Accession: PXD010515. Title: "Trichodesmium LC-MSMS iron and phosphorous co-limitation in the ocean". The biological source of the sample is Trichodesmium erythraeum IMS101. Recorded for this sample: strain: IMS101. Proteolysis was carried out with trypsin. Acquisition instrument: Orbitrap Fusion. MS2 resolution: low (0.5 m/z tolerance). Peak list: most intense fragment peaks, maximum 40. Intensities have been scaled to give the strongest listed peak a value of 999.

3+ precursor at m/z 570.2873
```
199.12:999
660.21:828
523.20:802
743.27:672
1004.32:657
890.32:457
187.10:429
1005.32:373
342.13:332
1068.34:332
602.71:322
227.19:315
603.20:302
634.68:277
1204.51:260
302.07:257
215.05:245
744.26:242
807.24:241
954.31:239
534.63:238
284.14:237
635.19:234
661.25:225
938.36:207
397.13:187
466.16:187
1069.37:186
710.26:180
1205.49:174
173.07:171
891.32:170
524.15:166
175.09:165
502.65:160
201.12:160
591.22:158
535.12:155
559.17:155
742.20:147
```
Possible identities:
1. ILDVSLNFM[+15.9949]HGGSFR	99%
Calculated mass: 1707.8403 Da; Error: -0.1 ppm; Share of listed intensity explained: 48%; Protein match: C-methyltransferase (Tery_2265, Q112T1); Position in protein: 247-261; Species: Trichodesmium erythraeum
Annotation: 175.09 is y1+ +R, 466.16 is y4+ +GSF, 523.20 is y5+ +G, 660.21 is y6+ +H, 807.24 is y7+ +M[+15.9949], 954.31 is y8+ +F, 1068.34 is y9+ +N, 534.63 is y9++, 591.22 is y10++ +L, 634.68 is y11++ +S, 742.20 is y13++ +DV, 227.19 is b2+ +IL, 342.13 is b3+ +D, 199.12 is a2+, 524.15 is y5+ M+1, 661.25 is y6+ M+1, 1069.37 is y9+ M+1